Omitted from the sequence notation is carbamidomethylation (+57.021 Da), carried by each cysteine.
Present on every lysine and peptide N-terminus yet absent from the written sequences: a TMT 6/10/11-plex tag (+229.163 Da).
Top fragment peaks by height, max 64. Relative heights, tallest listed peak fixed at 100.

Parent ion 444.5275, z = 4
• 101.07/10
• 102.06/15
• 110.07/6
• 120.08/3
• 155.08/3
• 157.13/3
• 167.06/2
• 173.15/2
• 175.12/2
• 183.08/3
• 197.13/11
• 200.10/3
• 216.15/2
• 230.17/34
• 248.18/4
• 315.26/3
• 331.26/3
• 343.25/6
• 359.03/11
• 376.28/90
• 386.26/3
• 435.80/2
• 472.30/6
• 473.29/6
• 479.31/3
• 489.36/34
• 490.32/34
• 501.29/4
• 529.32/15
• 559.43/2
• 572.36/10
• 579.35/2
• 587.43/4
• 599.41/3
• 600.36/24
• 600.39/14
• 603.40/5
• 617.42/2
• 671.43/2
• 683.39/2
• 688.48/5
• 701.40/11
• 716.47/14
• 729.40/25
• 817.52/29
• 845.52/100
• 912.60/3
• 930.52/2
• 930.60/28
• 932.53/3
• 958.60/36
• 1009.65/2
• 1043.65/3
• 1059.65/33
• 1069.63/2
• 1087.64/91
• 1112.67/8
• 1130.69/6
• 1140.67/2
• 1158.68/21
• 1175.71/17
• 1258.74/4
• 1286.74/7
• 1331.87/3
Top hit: KEEIEAQIK - 99%
Cleavages seen: 8 of 8; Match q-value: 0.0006; From protein: 26S proteasome non-ATPase regulatory subunit 9 (PSMD9, O00233); Protein positions: 30-38
Identified fragments: 845.52: b3 | 1087.64: b5 | 376.28: y1 | 958.60: b4 | 230.17: intact tag | 489.36: y2 | 1059.65: a5 | 817.52: a3 | 930.60: a4 | 1158.68: b6 | 102.06: imm E | 600.39: y3-NH3 | 716.47: b2 | 101.07: imm Q | 1286.74: b7 | 1130.69: a6 | 688.48: a2 | 587.43: b1 | 1258.74: a7 | 599.41: y3-H2O | 200.10: AQ internal | 559.43: a1 | 617.42: y3 | 1140.67: b6-H2O | 671.43: y4-NH3 | 1069.63: b5-H2O

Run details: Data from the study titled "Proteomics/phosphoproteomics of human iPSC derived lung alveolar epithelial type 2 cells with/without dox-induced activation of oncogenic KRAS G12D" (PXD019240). Sample organism: Homo sapiens. Sample details: strain: iPSC line with NKX2-1 GFP and SFTPC tdTomato reporters; material: iPSC-derived alveolar epithelial type 2 cells; genotype: doxycycline-inducible KRAS G12D in AAVS1; extract: whole proteome; tmt mix: doxycycline vs vehicle. Digestion was done with trypsin. Data acquired on Q Exactive HF-X. The software merged each recognised isotope cluster into one peak at charge 1.